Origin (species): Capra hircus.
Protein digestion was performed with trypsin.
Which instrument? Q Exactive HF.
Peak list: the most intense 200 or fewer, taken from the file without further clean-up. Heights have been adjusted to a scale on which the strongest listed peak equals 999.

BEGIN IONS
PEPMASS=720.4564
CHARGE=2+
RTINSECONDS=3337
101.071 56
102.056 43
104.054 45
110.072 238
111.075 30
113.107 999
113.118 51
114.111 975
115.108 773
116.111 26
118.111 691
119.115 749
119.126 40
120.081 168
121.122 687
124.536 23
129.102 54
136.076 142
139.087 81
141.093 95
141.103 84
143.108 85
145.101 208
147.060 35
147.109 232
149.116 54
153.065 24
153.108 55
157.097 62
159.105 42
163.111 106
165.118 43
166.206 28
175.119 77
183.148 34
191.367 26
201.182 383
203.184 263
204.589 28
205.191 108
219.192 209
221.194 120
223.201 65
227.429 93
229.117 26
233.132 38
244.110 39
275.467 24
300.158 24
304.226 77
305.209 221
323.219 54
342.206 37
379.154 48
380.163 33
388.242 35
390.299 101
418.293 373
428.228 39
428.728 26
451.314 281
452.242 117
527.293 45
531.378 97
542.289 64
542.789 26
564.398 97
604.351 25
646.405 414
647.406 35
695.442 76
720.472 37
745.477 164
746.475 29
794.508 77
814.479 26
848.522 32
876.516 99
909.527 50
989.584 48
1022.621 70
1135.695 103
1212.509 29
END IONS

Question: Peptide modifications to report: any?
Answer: Yes, the peptide carries an iTRAQ 8-plex tag on the N-terminus and an iTRAQ 8-plex tag on K7.

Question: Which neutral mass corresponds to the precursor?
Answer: It comes to 1438.898 Da, via (m/z − 1.00728) × 2.

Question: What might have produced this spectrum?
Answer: [+304.2054]-ILDVMLK[+304.2054]
Confidence: 99%
Other candidates: none

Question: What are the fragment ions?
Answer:
104.054 imm(M)
113.107 tag reporter
113.118 tag reporter
114.111 tag reporter
115.108 tag reporter
116.111 tag reporter
118.111 tag reporter
119.115 tag reporter
121.122 tag reporter
305.209 intact tag
390.299 a1+
418.293 b1+
451.314 y1+
531.378 b2+
564.398 y2+
646.405 b3+
647.406 b3+ isotope
695.442 y3+
745.477 b4+
746.475 b4+ isotope
794.508 y4+
848.522 a5+
876.516 b5+
909.527 y5+
989.584 b6+
1022.621 y6+

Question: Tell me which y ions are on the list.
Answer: y1, y2, y3, y4, y5 and y6.

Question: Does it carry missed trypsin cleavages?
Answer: No.

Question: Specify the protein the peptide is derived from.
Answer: Coiled-coil domain containing 134 (CCDC134, A0A452DYN5), residues 65 to 71 (other genes whose proteins hold it: 2).